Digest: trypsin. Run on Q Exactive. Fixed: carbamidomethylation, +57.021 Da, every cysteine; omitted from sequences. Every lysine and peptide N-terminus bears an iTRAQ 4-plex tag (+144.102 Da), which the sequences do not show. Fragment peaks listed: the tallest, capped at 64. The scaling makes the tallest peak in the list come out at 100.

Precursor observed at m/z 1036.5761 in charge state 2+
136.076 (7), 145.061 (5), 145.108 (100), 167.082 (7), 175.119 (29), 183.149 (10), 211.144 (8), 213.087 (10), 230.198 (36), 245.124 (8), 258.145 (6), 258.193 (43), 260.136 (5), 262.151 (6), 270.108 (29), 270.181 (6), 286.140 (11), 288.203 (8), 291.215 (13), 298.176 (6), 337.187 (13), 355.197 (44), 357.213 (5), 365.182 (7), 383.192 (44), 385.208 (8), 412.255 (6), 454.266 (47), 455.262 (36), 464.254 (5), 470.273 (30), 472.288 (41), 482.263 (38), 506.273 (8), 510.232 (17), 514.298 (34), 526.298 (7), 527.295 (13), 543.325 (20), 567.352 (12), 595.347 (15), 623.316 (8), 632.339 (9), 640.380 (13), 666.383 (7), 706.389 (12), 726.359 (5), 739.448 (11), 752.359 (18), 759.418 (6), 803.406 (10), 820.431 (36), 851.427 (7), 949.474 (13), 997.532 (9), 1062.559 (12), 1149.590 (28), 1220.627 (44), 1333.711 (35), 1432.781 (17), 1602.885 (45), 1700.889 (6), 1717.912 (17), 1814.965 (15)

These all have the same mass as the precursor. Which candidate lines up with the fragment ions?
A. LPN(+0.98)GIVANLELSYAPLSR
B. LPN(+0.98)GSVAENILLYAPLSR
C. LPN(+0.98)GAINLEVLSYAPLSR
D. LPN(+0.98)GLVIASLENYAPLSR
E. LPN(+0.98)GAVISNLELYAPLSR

Choose D, LPN(+0.98)GLVIASLENYAPLSR. Tally of matched b and y ions: 15 for A, 11 for B, 11 for C, 20 for D and 11 for E.

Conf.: 0.99
Assigned peaks: cleaved tag 145.108; y15 1602.885; internal PN(+0.98)GL 383.192; y11 1220.627; b1 258.193; y4 472.288; internal PN(+0.98)GLV 482.263; y7 820.431; a1 230.198; y4-NH3 455.262; y12 1333.711; b3 470.273; y1 175.119; internal PN(+0.98)G 270.108; y10 1149.590; y5 543.325; y13 1432.781; y16 1717.912; y17 1814.965; internal PN(+0.98)GLVI 595.347; b5 640.380; b4 527.295; y8 949.474; y6 706.389; y9 1062.559; b6 739.448; internal N(+0.98)GL 286.140; y7-NH3 803.406; internal PL-CO 183.149; internal PN(+0.98) 213.087; y2-NH3 245.124; internal PL 211.144; internal N(+0.98)GLV 385.208; y5-NH3 526.298; immonium Y 136.076; internal GLV 270.181; y2 262.151; internal PLS 298.176; y16-NH3 1700.889